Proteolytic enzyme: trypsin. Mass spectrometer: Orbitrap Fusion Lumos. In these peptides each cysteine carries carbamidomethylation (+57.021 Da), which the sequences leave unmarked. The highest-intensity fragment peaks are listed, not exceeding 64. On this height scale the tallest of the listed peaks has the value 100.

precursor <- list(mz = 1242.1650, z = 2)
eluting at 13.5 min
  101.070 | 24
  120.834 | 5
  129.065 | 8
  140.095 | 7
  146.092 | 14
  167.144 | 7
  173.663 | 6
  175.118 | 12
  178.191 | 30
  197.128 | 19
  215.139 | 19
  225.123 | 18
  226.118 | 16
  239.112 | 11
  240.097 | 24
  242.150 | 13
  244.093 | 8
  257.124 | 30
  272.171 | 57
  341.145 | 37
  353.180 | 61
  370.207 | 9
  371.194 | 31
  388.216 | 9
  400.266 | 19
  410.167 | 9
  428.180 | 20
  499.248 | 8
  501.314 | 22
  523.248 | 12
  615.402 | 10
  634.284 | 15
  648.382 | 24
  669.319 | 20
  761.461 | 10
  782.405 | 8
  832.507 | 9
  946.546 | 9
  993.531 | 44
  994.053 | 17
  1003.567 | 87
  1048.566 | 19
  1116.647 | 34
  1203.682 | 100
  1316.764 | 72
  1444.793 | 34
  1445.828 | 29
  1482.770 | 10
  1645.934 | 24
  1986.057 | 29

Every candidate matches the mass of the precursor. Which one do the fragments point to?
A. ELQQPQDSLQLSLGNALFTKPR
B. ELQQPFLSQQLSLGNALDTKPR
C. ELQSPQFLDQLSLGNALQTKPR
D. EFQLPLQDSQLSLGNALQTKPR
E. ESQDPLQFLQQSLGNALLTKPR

A

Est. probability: 0.99
Identified fragments:
y11 1203.682
y9 1003.567
y12 1316.764
b3-18 353.180
y2 272.171
int PQD 341.145
y10 1116.647
b3 371.194
int QQ 257.124
y5 648.382
Imm-Q 101.070
y4 501.314
int PQDS 428.180
int PQDSLQ 669.319
a2 215.139
y3 400.266
y19-17^2 1048.566
b2-18 225.123
int QP 226.118
int LQ 242.150
y1 175.118
y6 761.461
y8 946.546
y7 832.507
int LQQ 370.207
int QD 244.093
b4 499.248